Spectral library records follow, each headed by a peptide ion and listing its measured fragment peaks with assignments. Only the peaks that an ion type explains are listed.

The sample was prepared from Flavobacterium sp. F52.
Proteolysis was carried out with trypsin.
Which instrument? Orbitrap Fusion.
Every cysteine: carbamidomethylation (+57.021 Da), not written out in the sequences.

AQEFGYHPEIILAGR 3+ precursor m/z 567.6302
m=301.129 h=0.030 <internal YH>
m=312.119 h=0.027 <b3-NH3+>
m=329.147 h=0.053 <b3+>
m=358.149 h=0.077 <internal GYH>
m=416.262 h=0.099 <y4+>
m=434.763 h=0.133 <y8++>
m=494.286 h=0.051 <y9-H2O++>
m=503.294 h=0.172 <y9++>
m=505.219 h=0.058 <internal FGYH>
m=529.344 h=0.131 <y5+>
m=584.819 h=0.049 <y10++>
m=613.332 h=0.204 <y11++>
m=642.427 h=0.103 <y6+>
m=686.869 h=0.344 <y12++>
m=742.382 h=0.254 <y13-H2O++>
m=751.390 h=0.616 <y13++>
m=751.891 h=0.668 <y13++ iso1>
m=771.469 h=0.070 <y7+>
m=806.906 h=0.275 <y14-NH3++>
m=807.409 h=0.337 <y14-NH3++ iso1>
m=815.418 h=0.041 <y14++>
m=868.521 h=1.000 <y8+>
m=1005.577 h=0.043 <y9+>
How sure: firm

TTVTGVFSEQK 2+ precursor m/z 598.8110
m=257.162 h=0.038 <y2-H2O+>
m=284.162 h=0.125 <b3-H2O+>
m=345.139 h=0.034 <internal SEQ>
m=357.213 h=0.051 <internal VTGV>
m=375.224 h=0.052 <a4+>
m=403.217 h=0.051 <b4+>
m=404.218 h=0.108 <y3+>
m=460.238 h=0.031 <b5+>
m=488.752 h=0.033 <y9-H2O++>
m=489.254 h=0.065 <y9-NH3++>
m=491.245 h=0.175 <y4+>
m=497.757 h=0.029 <y9++>
m=589.806 h=0.093 <precursor-H2O++>
m=638.313 h=0.472 <y5+>
m=737.379 h=0.095 <y6+>
m=794.403 h=0.858 <y7+>
m=877.436 h=0.035 <y8-H2O+>
m=878.429 h=0.060 <y8-NH3+>
m=895.448 h=1.000 <y8+>
m=994.520 h=0.410 <y9+>
How sure: firm